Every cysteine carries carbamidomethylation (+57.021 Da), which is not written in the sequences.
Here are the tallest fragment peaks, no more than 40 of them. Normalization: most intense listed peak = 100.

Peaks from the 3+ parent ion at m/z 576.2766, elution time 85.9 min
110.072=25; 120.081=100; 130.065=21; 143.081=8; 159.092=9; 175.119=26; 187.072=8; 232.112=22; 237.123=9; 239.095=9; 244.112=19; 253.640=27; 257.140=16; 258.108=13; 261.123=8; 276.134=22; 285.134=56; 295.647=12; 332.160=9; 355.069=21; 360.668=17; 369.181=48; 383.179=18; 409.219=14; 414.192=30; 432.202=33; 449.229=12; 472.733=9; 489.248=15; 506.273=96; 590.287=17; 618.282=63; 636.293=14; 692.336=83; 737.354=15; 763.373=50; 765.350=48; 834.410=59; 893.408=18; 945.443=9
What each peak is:
  175.119 y1
  409.219 y3
  506.273 y4
  253.640 y4++
  692.336 y6
  763.373 y7
  834.410 y8
  285.134 b2
  432.202 b3
  618.282 b4
  765.350 b5
  383.179 b5++
  893.408 b6
  489.248 y4-NH3
  945.443 y9-NH3
  472.733 y9-H2O++
  414.192 b3-H2O
  257.140 a2
  590.287 a4
  737.354 a5
  143.081 internal AA
  187.072 internal AD
  258.108 internal AAD
  261.123 internal PY
  276.134 internal FQ
  332.160 internal APY
  110.072 immonium H
  120.081 immonium F
  159.092 immonium W
Leading candidate: HFFWFQAADAPYAR
Chance of being right: 0.99
Mods: none
Backbone bonds with an ion: 10 of 13
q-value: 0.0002
Protein match: Nuclear protein export factor (A0A0F7SMZ2)
Organism: Phaffia rhodozyma
Observed mass: 1725.808 Da
Order not shown by the fragments: H1-F2, D9-A10, Y12-A13

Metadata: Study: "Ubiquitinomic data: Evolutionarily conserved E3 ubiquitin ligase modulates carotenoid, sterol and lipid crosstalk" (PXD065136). Source organism: Phaffia rhodozyma. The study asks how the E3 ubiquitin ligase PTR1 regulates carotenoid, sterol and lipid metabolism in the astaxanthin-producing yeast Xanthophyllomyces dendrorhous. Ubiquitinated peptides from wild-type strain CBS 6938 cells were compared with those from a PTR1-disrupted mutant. Sample conditions: strain: CBS 6938; genotype: wild type; material: cells; time: 12 h culture; extract: K-ε-GG ubiquitin remnant peptide enrichment. Proteolysis was carried out with trypsin. The instrument was Q Exactive HF-X, and the fragmentation method was HCD.